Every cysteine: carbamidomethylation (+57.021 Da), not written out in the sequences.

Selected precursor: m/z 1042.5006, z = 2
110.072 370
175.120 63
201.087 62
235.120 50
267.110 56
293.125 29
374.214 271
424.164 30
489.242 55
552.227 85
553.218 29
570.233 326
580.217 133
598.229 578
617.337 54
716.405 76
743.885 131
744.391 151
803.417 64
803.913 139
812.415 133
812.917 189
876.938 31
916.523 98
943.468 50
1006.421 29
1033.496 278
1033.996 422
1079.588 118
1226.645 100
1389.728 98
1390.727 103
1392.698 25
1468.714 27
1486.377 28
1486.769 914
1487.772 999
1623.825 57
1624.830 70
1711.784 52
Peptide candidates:
  EAMEHPYFYTVVKDQAR (prob. 99%)
Mods: none
Mass error: +1.6 ppm
Explained intensity: 94%
Backbone bonds with an ion: 13 of 16
Stretches of unproven order: E1-A2, T10-V11, Q15-A16
Ions assigned:
110.072  imm(H)
175.120  y1
201.087  b2
235.120  int. HP
267.110  int. EH
374.214  y3
489.242  y4
570.233  a5
580.217  b5-18
598.229  b5
617.337  y5
716.405  y6
743.885  y12(2+)
744.391  y12(2+) iso1
803.417  y13-18(2+)
803.913  y13-17(2+)
812.415  y13(2+)
812.917  y13(2+) iso1
876.938  y14(2+)
916.523  y8
1033.496  parent-18(2+)
1033.996  parent-17(2+)
1079.588  y9
1226.645  y10
1389.728  y11
1390.727  y11 iso1
1486.769  y12
1487.772  y12 iso1
1623.825  y13
1624.830  y13 iso1

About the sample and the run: The sample is from Homo sapiens. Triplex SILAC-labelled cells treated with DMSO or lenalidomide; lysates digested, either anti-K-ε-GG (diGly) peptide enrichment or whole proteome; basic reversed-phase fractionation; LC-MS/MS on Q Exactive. Sample details: extract: whole proteome; method: triplex SILAC (light/medium/heavy), basic reversed-phase fractionation, Q Exactive; silac mix: light DMSO, medium lenalidomide 1 uM, heavy lenalidomide 10 uM; fraction: 07. Digestion was done with trypsin. Dissociation method: HCD.